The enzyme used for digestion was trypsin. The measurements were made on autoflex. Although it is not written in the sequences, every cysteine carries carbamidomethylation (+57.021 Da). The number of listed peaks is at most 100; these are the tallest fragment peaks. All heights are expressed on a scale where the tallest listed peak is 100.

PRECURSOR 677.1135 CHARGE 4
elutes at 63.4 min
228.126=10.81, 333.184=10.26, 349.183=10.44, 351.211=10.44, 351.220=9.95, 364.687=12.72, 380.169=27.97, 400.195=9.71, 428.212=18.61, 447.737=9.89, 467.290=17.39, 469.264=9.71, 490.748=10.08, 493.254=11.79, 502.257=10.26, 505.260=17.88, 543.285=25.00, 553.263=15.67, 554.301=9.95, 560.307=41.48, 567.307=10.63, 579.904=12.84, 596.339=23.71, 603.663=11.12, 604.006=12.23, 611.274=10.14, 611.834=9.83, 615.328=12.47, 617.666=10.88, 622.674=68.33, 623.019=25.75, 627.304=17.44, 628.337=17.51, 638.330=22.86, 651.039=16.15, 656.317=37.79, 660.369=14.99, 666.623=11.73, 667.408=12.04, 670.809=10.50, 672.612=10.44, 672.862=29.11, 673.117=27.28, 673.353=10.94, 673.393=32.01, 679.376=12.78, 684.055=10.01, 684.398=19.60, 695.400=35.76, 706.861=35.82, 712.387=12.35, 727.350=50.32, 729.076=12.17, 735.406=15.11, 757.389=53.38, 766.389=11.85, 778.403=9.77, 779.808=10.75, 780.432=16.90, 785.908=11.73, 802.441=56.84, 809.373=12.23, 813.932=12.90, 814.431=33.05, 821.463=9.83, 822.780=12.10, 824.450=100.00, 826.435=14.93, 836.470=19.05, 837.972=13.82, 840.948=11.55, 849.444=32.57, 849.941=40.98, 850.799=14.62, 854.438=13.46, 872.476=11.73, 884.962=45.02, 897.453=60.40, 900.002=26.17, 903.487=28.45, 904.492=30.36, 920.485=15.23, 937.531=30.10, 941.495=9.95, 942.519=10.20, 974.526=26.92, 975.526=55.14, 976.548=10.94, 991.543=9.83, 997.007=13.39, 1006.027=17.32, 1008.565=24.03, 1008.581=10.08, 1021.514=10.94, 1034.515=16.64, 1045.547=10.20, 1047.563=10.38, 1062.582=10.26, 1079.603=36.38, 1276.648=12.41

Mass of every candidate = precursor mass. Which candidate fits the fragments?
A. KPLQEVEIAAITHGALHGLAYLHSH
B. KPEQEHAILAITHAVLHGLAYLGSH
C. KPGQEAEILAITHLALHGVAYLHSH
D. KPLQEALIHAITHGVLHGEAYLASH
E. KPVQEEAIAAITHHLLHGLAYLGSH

KPLQEVEIAAITHGALHGLAYLHSH, listed as A.

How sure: high
Peaks accounted for:
ion	m/z
b7	824.45
b18^3	622.67
y8	897.45
y14^2	757.39
y6	727.35
y17^2	884.96
y16^2 13C	849.94
y5	656.32
b10	1079.60
y13^2	706.86
b6	695.40
y16^2	849.44
b8	937.53
prec-17^4	672.86
y3	380.17
prec-17^4 13C	673.12
b9	1008.57
b5	596.34
y12^2	638.33
b16^2	836.47
y14^3	505.26
b4	467.29
y19^2	1006.03
y9	1034.52
b14-18^2	735.41
b19^3	660.37
b24^3	850.80
y19-18^2	997.01
y15^2	813.93
a6	667.41
y4	493.25
b17^3	603.66
prec-18^4	672.61
b10-17	1062.58
b20^3	684.06
y18^2	941.50
b9-17	991.54
b8^2	469.26